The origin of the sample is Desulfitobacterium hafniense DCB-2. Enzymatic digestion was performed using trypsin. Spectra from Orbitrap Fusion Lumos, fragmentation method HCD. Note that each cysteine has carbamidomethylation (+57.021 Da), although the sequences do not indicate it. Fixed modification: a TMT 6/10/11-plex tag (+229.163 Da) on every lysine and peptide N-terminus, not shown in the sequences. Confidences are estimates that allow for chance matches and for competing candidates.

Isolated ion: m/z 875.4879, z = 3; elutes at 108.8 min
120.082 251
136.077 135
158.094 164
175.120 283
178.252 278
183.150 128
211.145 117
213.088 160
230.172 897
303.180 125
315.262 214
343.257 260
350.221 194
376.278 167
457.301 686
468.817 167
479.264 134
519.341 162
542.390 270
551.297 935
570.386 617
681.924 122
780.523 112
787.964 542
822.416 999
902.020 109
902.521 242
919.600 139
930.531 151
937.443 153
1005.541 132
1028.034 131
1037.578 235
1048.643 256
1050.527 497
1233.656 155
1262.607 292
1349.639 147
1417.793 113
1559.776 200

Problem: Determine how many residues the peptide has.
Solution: Residue count: 22.

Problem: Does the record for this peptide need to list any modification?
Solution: Negative.

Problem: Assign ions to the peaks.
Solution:
y1: 175.120
y3: 303.180
y5: 551.297
y8: 822.416
y9: 937.443
y10: 1050.527
y12: 1262.607
y13: 1349.639
y15: 1559.776
y19++: 1028.034
b1: 343.257
b2: 457.301
b3: 570.386
b5: 780.523
b6++: 468.817
b10++: 681.924
b12++: 787.964
b14++: 902.020
b15++: 930.531
b17++: 1037.578
y1-NH3: 158.094
b6-NH3: 919.600
b7-NH3: 1048.643
a1: 315.262
a3: 542.390
int. IP-CO: 183.150
int. IP: 211.145
int. PD: 213.088
imm(F): 120.082
whole tag: 230.172

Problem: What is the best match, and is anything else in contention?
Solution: INIPLREPLSPDLDGVDFTAGR 0.99

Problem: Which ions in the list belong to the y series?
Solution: y1, y3, y5, y8, y9, y10, y12, y13, y15 and y19.

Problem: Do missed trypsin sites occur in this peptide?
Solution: Yes, 1: after R6.